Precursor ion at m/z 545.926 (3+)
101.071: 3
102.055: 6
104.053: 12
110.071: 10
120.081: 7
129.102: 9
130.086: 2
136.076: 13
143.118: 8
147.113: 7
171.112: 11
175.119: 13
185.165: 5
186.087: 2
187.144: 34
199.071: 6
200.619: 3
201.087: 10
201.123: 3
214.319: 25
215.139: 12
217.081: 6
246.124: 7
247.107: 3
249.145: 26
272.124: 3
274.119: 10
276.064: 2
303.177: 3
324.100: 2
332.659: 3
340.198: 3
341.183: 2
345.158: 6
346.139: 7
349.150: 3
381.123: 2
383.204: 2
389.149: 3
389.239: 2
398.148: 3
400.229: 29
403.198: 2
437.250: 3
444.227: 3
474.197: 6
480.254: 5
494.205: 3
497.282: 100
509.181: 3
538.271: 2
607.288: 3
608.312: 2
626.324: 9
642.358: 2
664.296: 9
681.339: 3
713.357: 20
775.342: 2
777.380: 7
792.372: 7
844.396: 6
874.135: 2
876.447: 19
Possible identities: {"VALC(+57.02)YGQMSEPPGAR": "99%"}
Mods: carbamidomethylation on C4 | Elemental formula: C69H110N20O22S2
Interpreted peaks:
101.071: 3 Q immonium
102.055: 6 E immonium
104.053: 12 M immonium
110.071: 10 unassigned
120.081: 7 unassigned
129.102: 9 unassigned
130.086: 2 unassigned
136.076: 13 Y immonium
143.118: 8 a2
147.113: 7 unassigned
171.112: 11 b2
175.119: 13 y1
185.165: 5 unassigned
186.087: 2 int. GQ
187.144: 34 unassigned
199.071: 6 int. SE-H2O
200.619: 3 y4++
201.087: 10 unassigned
201.123: 3 unassigned
214.319: 25 unassigned
215.139: 12 unassigned
217.081: 6 int. SE
246.124: 7 unassigned
247.107: 3 unassigned
249.145: 26 y5++
272.124: 3 unassigned
274.119: 10 int. LC(+57.02)
276.064: 2 unassigned
303.177: 3 y3
324.100: 2 int. C(+57.02)Y
332.659: 3 unassigned
340.198: 3 unassigned
341.183: 2 unassigned
345.158: 6 int. ALC(+57.02)
346.139: 7 unassigned
349.150: 3 int. YGQ
381.123: 2 int. C(+57.02)YG
383.204: 2 y4-NH3
389.149: 3 unassigned
389.239: 2 unassigned
398.148: 3 unassigned
400.229: 29 y4
403.198: 2 unassigned
437.250: 3 unassigned
444.227: 3 b4
474.197: 6 unassigned
480.254: 5 y5-NH3
494.205: 3 int. LC(+57.02)YG
497.282: 100 y5
509.181: 3 int. C(+57.02)YGQ
538.271: 2 unassigned
607.288: 3 b5
608.312: 2 y6-H2O
626.324: 9 y6
642.358: 2 unassigned
664.296: 9 unassigned
681.339: 3 unassigned
713.357: 20 y7
775.342: 2 b7-NH3
777.380: 7 unassigned
792.372: 7 b7
844.396: 6 y8
874.135: 2 unassigned
876.447: 19 unassigned

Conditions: Proteolysis: trypsin.